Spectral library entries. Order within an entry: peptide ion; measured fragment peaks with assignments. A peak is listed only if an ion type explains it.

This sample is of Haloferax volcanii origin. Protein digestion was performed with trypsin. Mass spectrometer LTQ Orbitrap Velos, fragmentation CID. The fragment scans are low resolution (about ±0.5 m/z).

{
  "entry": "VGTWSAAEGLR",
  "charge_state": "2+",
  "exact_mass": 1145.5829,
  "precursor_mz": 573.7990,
  "peaks": [[288.31, 31, "y2"], [474.17, 39, "y4"], [616.36, 82, "y6"], [703.57, 100, "y7"], [704.56, 33, "y7 isotope"]]
}
Reliability: near certain, 99%

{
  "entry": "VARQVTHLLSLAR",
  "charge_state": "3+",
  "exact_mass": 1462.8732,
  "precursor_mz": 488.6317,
  "peaks": [[359.18, 19, "y3"], [396.96, 66, "b7++"], [446.34, 40, "y4"], [447.26, 13, "y4 isotope"], [453.25, 49, "b8++"], [554.34, 19, "b5"], [559.39, 100, "y5"], [560.48, 24, "y5 isotope"], [655.48, 26, "b6 or y6-NH3"], [672.49, 67, "y6"], [673.54, 21, "y6 isotope"]]
}
Reliability: near certain, 99%

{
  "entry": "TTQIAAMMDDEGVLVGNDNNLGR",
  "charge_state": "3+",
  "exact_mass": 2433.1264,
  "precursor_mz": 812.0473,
  "peaks": [[515.34, 10, "b5"], [573.46, 12, "y5"], [682.46, 19, "b13++"], [688.58, 17, "y6"], [717.48, 16, "b7"], [738.93, 17, "b14++"], [831.52, 25, "b8-NH3"], [842.51, 12, "y8-NH3"], [859.62, 100, "y8 or y16++"], [958.50, 22, "y9"], [959.66, 12, "y9 isotope"], [988.64, 14, "b19++"], [1052.87, 13, "y20++"], [1071.72, 16, "y10"]]
}
Reliability: near certain, 99%

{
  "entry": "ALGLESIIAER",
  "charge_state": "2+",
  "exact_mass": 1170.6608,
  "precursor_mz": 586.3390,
  "peaks": [[185.14, 12, "b2"], [242.15, 15, "b3"], [355.34, 12, "b4"], [375.26, 34, "y3"], [484.32, 14, "b5"], [488.24, 78, "y4"], [489.10, 11, "y4 isotope"], [550.98, 24, "y10++"], [601.54, 36, "y5"], [666.50, 9, "b7-H2O"], [684.47, 10, "b7"], [688.46, 100, "y6"], [689.44, 20, "y6 isotope"], [817.53, 64, "y7"], [818.57, 36, "y7 isotope"], [987.69, 53, "y9"], [988.66, 36, "y9 isotope"]]
}
Reliability: near certain, 99%